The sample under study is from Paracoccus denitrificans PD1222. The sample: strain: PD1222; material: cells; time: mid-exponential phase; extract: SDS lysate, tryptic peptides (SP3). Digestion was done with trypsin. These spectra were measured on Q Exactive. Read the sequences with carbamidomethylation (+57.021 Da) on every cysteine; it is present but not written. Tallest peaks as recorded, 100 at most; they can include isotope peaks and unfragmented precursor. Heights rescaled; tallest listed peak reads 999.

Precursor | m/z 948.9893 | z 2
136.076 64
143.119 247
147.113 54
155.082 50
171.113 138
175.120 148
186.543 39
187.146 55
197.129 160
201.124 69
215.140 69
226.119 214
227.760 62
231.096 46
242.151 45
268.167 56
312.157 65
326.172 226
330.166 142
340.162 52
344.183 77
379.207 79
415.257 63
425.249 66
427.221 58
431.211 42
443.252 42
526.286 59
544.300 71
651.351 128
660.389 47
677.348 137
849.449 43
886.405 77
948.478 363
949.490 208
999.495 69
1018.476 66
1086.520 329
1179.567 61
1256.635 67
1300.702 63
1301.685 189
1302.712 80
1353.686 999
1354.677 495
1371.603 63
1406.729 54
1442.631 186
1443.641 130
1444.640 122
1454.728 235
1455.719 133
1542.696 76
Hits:
* LTEVTPGISLYGQTFDR (99%)
Calculated monoisotopic mass: 1895.9629 Da; Explained intensity: 57%; Cleavages seen: 9 of 16; Neutral mass: 1895.964 Da
Matched peaks: 175.12 y1 +R, 886.41 y7, 999.50 y8 +L, 1086.52 y9 +S, 1256.64 y11 +GI, 1353.69 y12 +P, 677.35 y12^2+, 1454.73 y13 +T, 215.14 b2 +LT, 344.18 b3 +E, 443.25 b4 +V, 544.30 b5 +T, 197.13 b2-H2O, 326.17 b3-H2O, 526.29 b5-H2O, 187.15 a2, 415.26 a4, 143.12 int. GI-CO, 155.08 int. PG, 171.11 int. GI, 201.12 int. VT, 231.10 int. TE, 268.17 int. PGI, 312.16 int. TEV-H2O, 330.17 int. TEV, 427.22 int. EVTP, 136.08 Y immonium, 1455.72 y13 13C